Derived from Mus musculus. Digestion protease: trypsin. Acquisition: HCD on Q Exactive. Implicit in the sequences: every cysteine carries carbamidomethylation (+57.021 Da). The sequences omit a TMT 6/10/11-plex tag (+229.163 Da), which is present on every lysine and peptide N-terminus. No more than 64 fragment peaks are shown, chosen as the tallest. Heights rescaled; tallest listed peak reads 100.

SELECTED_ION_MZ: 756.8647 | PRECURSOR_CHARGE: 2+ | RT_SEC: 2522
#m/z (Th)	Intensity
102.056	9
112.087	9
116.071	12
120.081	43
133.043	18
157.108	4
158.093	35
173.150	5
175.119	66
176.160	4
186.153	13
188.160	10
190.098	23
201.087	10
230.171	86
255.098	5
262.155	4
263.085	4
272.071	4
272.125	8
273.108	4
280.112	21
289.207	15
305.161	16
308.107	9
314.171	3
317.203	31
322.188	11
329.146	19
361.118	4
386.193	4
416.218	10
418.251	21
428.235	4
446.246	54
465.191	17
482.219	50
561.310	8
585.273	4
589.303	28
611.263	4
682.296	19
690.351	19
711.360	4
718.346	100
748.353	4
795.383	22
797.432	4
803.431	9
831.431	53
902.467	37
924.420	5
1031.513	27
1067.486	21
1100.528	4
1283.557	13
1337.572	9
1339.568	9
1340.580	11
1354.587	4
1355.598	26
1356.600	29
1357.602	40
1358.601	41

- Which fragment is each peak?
  175.119 is y1 +R, 322.188 is y2 +F, 482.219 is y3 +C, 611.263 is y4 +E, 682.296 is y5 +A, 795.383 is y6 +L, 924.420 is y7 +E, 1067.486 is y8 +E(me), 317.203 is b1 +S, 446.246 is b2 +E, 589.303 is b3 +E(me), 718.346 is b4 +E, 831.431 is b5 +L, 902.467 is b6 +A, 1031.513 is b7 +E, 157.108 is y1-H2O, 158.093 is y1-NH3, 305.161 is y2-NH3, 465.191 is y3-NH3, 428.235 is b2-H2O, 289.207 is a1, 418.251 is a2, 561.310 is a3, 690.351 is a4, 803.431 is a5, 748.353 is prec-NH3++, 201.087 is int. AE, 255.098 is int. EE(me)-H2O, 273.108 is int. EE(me), 280.112 is int. CF-CO, 308.107 is int. CF, 314.171 is int. ELA, 361.118 is int. AEC, 386.193 is int. E(me)EL, 102.056 is Imm-E, 112.087 is Imm-R-NH3, 120.081 is Imm-F, 133.043 is Imm-C(cam), 230.171 is tag ion

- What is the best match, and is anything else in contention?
  SEE(me)ELAECFR
How sure: highly likely, 90%
Runners-up: none close